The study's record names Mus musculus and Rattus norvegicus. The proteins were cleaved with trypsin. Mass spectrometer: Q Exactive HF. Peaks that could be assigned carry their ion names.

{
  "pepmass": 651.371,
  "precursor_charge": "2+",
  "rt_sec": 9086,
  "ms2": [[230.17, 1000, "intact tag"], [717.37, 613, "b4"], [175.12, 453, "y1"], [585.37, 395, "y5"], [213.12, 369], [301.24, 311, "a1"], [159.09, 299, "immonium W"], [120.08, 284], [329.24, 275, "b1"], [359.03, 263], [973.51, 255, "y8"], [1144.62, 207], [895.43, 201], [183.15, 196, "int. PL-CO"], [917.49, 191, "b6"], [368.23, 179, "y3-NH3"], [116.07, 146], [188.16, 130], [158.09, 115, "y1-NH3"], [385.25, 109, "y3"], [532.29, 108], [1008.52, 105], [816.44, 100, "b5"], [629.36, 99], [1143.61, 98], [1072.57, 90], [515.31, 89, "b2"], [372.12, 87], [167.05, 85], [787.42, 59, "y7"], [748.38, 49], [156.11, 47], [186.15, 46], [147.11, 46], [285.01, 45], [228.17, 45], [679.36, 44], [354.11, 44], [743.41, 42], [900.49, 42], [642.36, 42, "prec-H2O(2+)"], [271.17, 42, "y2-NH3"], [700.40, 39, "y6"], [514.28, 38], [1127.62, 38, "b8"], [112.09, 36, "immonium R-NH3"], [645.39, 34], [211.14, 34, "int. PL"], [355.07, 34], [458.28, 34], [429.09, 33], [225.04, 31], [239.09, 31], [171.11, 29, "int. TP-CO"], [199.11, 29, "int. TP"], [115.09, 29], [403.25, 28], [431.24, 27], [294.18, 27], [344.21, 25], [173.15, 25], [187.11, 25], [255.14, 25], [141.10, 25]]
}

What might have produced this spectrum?
[+229.1629]-VWSDVTPLR
Estimated confidence: 0.99

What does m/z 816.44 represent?
The peak at m/z 816.44 belongs to b5, i.e. the first 5 residues (VWSDV), charge 1+.

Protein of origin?
72 kDa type IV collagenase (Mmp2, P33434, Mus musculus), residues 150 to 158; number of other genes with the same peptide: 3.

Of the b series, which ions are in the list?
b1, b2, b4, b5, b6 and b8.